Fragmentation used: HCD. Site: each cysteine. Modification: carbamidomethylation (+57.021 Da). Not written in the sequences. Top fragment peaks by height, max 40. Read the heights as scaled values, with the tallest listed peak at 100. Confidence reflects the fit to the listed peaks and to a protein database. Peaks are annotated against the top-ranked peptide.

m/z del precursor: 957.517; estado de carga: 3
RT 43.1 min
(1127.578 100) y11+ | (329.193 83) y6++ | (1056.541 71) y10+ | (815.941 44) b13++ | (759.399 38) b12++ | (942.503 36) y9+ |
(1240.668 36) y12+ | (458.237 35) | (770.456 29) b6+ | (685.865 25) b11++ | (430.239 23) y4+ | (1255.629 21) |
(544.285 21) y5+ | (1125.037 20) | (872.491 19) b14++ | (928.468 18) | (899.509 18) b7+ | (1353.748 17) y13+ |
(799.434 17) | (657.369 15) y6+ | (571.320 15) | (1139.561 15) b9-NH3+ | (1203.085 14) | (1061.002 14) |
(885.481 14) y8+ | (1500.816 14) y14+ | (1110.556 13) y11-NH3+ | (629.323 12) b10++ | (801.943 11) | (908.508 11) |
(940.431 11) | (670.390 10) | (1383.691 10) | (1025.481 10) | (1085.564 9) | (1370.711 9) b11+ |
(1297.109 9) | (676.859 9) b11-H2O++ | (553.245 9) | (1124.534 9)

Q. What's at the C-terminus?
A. Arginine, R.

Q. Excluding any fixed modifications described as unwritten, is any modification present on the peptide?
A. No.

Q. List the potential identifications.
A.
1. FRKPLQEPCTIFLIANGDLINPASR: 99%